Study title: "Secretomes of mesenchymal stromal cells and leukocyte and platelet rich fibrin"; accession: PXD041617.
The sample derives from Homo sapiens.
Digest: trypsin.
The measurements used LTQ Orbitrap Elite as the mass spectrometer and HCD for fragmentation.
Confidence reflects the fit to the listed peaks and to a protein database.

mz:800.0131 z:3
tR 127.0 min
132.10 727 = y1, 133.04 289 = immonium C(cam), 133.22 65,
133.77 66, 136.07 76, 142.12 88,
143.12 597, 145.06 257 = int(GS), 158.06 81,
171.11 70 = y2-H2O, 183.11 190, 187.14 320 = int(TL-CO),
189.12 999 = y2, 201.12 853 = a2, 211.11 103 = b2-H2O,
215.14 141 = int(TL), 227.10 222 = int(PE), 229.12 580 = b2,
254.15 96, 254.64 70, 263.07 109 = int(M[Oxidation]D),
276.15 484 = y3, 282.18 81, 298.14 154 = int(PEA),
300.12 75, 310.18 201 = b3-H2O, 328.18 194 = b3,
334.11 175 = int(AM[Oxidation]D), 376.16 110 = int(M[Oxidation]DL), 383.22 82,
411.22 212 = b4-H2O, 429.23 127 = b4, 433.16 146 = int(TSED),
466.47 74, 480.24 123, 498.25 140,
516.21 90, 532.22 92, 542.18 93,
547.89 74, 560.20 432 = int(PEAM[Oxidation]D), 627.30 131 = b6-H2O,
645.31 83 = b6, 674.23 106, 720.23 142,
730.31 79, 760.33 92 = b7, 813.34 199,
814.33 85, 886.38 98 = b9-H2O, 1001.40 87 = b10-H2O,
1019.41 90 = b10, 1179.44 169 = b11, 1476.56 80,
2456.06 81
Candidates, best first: {"EVVTSEDGSDC[Carbamidomethyl]PEAM[Oxidation]DLGTLSGI": "highly likely, 95%"}
Mods: carbamidomethylation on C11 and oxidation on M15; Elemental formula: C96H156N24O43S2; Error: -1.0 ppm; Bonds covered: 10 of 22; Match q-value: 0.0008; Protein: Fibrinogen alpha chain (FGA, P02671); Protein positions: 481-503; Neutral mass: 2397.017 Da; Specificity: one end was not made by the enzyme